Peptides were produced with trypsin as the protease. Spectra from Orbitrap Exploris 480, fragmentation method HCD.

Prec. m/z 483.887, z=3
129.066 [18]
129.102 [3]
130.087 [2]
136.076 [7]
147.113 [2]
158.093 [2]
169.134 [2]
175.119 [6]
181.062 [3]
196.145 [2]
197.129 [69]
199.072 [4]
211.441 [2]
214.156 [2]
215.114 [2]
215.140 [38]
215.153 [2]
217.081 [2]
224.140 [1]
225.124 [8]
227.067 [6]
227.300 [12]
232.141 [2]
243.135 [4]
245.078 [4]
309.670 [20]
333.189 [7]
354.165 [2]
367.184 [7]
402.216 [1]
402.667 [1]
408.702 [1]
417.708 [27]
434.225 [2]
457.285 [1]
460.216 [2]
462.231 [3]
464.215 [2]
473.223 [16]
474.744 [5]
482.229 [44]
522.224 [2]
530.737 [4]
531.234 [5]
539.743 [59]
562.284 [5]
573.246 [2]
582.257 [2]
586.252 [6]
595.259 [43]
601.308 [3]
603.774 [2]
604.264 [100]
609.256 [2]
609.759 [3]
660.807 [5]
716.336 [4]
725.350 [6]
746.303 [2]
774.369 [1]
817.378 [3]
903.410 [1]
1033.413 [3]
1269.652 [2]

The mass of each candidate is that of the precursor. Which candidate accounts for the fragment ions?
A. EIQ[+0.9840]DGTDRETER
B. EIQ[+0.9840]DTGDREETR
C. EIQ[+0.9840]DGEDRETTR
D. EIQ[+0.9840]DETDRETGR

Final answer: D, EIQ[+0.9840]DETDRETGR. The b and y ion matches total 6 for A, 6 for B, 6 for C and 13 for D.

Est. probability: 0.99
Fragment assignments: 604.264 [y10++], 539.743 [y9++], 482.229 [y8++], 595.259 [y10-H2O++], 215.140 [a2], 417.708 [y7++], 309.670 [y5++], 473.223 [y8-H2O++], 225.124 [b2-H2O], 333.189 [y3], 367.184 [y6++], 175.119 [y1], 660.807 [y11++], 531.234 [y9-NH3++], 530.737 [y9-H2O++], 716.336 [y6-NH3], 243.135 [b2], 245.078 [internal Q[+0.9840]D], 199.072 [internal TD-H2O], 817.378 [y7-NH3], 462.231 [y4], 601.308 [y5-NH3], 609.759 [b10++], 217.081 [internal TD], 232.141 [y2], 158.093 [y1-NH3], 354.165 [b3-H2O], 215.114 [y2-NH3], 408.702 [y7-H2O++]